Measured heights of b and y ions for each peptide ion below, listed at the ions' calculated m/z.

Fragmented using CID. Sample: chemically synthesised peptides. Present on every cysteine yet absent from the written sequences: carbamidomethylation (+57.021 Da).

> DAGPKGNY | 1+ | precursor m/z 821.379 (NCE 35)
341.146: 30 "b4"
469.241: 140 "b5"
481.241: 60 "y4"
526.262: 140 "b6"
578.293: 400 "y5"
635.315: 610 "y6"
640.305: 490 "b7"
706.352: 1000 "y7"

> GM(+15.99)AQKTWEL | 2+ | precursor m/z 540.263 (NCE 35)
205.064: 130 "b2"
261.145: 120 "y2"
276.101: 90 "b3"
404.160: 170 "b4"
410.195: 60 "b7^2+"
438.235: 20 "y7^2+"
447.224: 110 "y3"
474.716: 1000 "b8^2+"
511.752: 50 "y8^2+"
532.255: 220 "b5"
548.271: 20 "y4"
633.302: 170 "b6"
676.366: 170 "y5"
804.425: 120 "y6"
819.382: 550 "b7"
875.462: 330 "y7"
948.424: 360 "b8"

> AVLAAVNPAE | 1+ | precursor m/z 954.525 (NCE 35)
284.197: 10 "b3"
316.150: 40 "y3"
355.234: 60 "b4"
426.271: 230 "b5"
430.193: 350 "y4"
525.340: 380 "b6"
529.262: 40 "y5"
600.299: 100 "y6"
639.382: 1000 "b7"
671.336: 290 "y7"
736.435: 150 "b8"
784.420: 160 "y8"
807.472: 270 "b9"

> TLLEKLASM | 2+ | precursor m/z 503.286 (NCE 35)
150.058: 20 "y1"
215.139: 370 "b2"
237.090: 100 "y2"
328.223: 90 "b3"
396.220: 140 "y7^2+"
421.212: 20 "y4"
428.761: 30 "b8^2+"
452.762: 20 "y8^2+"
457.266: 70 "b4"
549.307: 100 "y5"
585.361: 10 "b5"
678.349: 250 "y6"
698.445: 20 "b6"
769.482: 160 "b7"
791.433: 1000 "y7"
856.514: 70 "b8"

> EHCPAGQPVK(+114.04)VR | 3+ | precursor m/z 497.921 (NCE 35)
175.119: 20 "y1"
267.109: 10 "b2"
274.187: 30 "y2"
298.118: 10 "b5^2+"
326.629: 90 "b6^2+"
356.727: 1000 "y5^2+"
390.658: 200 "b7^2+"
420.756: 10 "y6^2+"
427.139: 30 "b3"
439.185: 60 "b8^2+"
449.267: 30 "y7^2+"
484.785: 50 "y8^2+"
488.719: 80 "b9^2+"
516.325: 120 "y3"
533.312: 70 "y9^2+"
595.229: 60 "b5"
609.788: 20 "b10^2+"
613.327: 110 "y10^2+"
615.394: 60 "y4"
652.251: 60 "b6"
659.322: 30 "b11^2+"
681.857: 20 "y11^2+"
712.446: 640 "y5"
780.309: 170 "b7"

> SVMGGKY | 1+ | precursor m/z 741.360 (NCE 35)
310.176: 220 "y2"
318.148: 60 "b3"
367.198: 140 "y3"
375.170: 160 "b4"
424.219: 370 "y4"
432.191: 310 "b5"
555.260: 1000 "y5"
560.286: 850 "b6"
654.328: 60 "y6"

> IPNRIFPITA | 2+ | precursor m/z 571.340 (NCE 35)
191.103: 140 "y2"
211.144: 80 "b2"
371.224: 20 "b6^2+"
401.239: 550 "y4"
419.750: 250 "b7^2+"
476.292: 330 "b8^2+"
481.288: 40 "b4"
514.798: 230 "y9^2+"
526.816: 500 "b9^2+"
548.308: 190 "y5"
594.372: 140 "b5"
661.392: 10 "y6"
741.441: 1000 "b6"
838.493: 70 "b7"
931.536: 40 "y8"
951.577: 640 "b8"
1028.589: 30 "y9"

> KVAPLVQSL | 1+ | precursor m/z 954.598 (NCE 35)
299.208: 10 "b3"
347.193: 50 "y3"
446.261: 40 "y4"
509.345: 210 "b5"
608.413: 460 "b6"
656.398: 1000 "y6"
727.435: 420 "y7"
736.472: 340 "b7"
823.504: 300 "b8"
826.503: 30 "y8"

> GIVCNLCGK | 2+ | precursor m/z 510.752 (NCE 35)
171.113: 60 "b2"
204.134: 70 "y2"
270.181: 80 "b3"
364.165: 130 "y3"
376.165: 30 "y6^2+"
425.699: 1000 "y7^2+"
430.212: 50 "b4"
477.249: 50 "y4"
482.241: 20 "y8^2+"
544.255: 20 "b5"
591.292: 150 "y5"
657.339: 50 "b6"
751.323: 390 "y6"
817.370: 60 "b7"
850.391: 220 "y7"
874.391: 20 "b8"

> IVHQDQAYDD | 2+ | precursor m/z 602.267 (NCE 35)
213.160: 20 "b2"
249.072: 170 "y2"
350.219: 40 "b3"
361.185: 20 "b6^2+"
396.704: 30 "b7^2+"
412.135: 90 "y3"
478.277: 140 "b4"
483.172: 40 "y4"
496.191: 70 "y8^2+"
535.749: 1000 "b9^2+"
545.725: 430 "y9^2+"
593.304: 610 "b5"
611.231: 20 "y5"
721.363: 160 "b6"
726.258: 70 "y6"
792.400: 310 "b7"
854.316: 50 "y7"
955.463: 400 "b8"
991.375: 30 "y8"
1070.490: 20 "b9"
1090.444: 10 "y9"

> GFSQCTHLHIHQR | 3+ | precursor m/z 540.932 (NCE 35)
205.097: 93 "b2"
277.164: 13 "y4^2+"
292.129: 40 "b3"
303.178: 27 "y2"
345.693: 27 "y5^2+"
402.235: 67 "y6^2+"
440.236: 107 "y3"
470.765: 93 "y7^2+"
521.289: 200 "y8^2+"
534.738: 467 "b9^2+"
553.320: 67 "y4"
580.218: 13 "b5"
591.280: 53 "b10^2+"
601.304: 267 "y9^2+"
665.333: 507 "y10^2+"
690.379: 27 "y5"
708.849: 1000 "y11^2+"
723.838: 27 "b12^2+"
818.325: 13 "b7"